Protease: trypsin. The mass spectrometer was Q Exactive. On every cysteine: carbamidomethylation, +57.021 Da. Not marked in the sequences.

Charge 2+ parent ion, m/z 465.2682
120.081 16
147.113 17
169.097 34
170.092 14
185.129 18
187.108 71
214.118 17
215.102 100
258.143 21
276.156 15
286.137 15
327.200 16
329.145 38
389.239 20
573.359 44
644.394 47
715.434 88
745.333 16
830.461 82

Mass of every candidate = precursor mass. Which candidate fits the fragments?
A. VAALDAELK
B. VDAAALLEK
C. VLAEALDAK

B. Matched b and y ion counts: 3 for A, 9 for B and 2 for C.

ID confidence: very high
Interpreted peaks: 215.10 is b2; 715.43 is y7; 830.46 is y8; 187.11 is a2; 644.39 is y6; 573.36 is y5; 329.15 is int. DAAA; 258.14 is a3; 389.24 is y3; 185.13 is int. AL; 147.11 is y1; 214.12 is int. AAA; 327.20 is int. AAAL; 286.14 is b3; 276.16 is y2